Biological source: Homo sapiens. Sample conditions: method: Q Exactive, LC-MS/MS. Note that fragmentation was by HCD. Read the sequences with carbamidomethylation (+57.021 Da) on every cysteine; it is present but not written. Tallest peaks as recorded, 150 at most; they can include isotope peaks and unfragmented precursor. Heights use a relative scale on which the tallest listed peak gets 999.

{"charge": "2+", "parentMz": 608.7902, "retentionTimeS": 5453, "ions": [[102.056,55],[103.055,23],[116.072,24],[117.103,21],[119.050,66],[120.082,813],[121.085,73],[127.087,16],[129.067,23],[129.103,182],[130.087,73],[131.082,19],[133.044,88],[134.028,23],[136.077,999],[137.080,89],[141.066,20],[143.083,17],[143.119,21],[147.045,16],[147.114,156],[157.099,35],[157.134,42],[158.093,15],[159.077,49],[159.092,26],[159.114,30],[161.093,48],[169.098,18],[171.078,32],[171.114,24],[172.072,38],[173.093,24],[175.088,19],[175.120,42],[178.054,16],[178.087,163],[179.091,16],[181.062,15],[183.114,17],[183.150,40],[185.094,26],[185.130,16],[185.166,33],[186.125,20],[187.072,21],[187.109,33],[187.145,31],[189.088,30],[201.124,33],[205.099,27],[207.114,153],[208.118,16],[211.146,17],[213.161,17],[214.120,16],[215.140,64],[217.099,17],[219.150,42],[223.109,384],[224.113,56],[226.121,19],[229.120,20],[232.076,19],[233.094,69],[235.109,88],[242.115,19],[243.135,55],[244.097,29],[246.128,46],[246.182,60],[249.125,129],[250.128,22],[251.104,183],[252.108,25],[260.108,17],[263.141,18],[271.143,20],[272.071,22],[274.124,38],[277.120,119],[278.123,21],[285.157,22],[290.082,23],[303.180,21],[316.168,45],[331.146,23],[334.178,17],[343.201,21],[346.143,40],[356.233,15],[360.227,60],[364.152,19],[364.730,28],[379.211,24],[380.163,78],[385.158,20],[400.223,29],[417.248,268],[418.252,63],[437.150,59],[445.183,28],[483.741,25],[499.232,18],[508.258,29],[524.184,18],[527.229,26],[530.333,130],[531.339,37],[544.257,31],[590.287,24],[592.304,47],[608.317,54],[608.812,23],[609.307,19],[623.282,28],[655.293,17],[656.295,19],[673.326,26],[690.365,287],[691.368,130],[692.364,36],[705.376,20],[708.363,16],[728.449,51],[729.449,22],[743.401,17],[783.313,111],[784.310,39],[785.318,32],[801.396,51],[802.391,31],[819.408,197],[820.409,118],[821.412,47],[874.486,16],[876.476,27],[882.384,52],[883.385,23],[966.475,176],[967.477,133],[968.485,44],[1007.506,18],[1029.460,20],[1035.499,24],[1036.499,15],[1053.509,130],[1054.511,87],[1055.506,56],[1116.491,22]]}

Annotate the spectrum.
y1 147.11 | y2 246.18 | y3 360.23 | y4 417.25 | y5 530.33 | y6 690.37 | y7 819.41 | y8 966.48 | y8^2 483.74 | y9 1053.51 | b2 251.10 | y1-H2O 129.10 | y1-NH3 130.09 | y3-NH3 343.20 | y4-NH3 400.22 | y7-H2O 801.40 | y9-H2O 1035.50 | b2-H2O 233.09 | b3-H2O 380.16 | a2 223.11 | int. IG-CO 143.12 | int. IG 171.11 | int. GN 172.07 | int. NV-CO 186.13 | int. SF-CO 207.11 | int. NV 214.12 | int. SF-H2O 217.10 | int. SF 235.11 | int. CI-CO 246.13 | int. FE-CO 249.13 | int. GNV 271.14 | int. EC-H2O 272.07 | int. CI 274.12 | int. FE 277.12 | int. IGN 285.16 | int. EC 290.08 | int. CIG 331.15 | int. SFE-H2O 346.14 | int. SFE 364.15 | int. FEC 437.15 | int. SFEC 524.18 | E immonium 102.06 | F immonium 120.08 | C(cam) immonium 133.04 | Y immonium 136.08 | F immonium isotope 121.09 | Y immonium isotope 137.08 | int. SF-CO isotope 208.12 | a2 isotope 224.11 | int. FE-CO isotope 250.13 | b2 isotope 252.11 | int. FE isotope 278.12 | y4 isotope 418.25 | y5 isotope 531.34 | y6 isotope 691.37 | y7 isotope 820.41 | y7 2nd isotope 821.41 | y8 isotope 967.48 | y8 2nd isotope 968.49 | y9-H2O isotope 1036.50 | y9 isotope 1054.51 | y9 2nd isotope 1055.51

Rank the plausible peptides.
YSFECIGNVK, probability 99%

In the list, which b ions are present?
b2.

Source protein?
Alcohol dehydrogenase class-3 (ADH5, P11766), residues 264 to 273.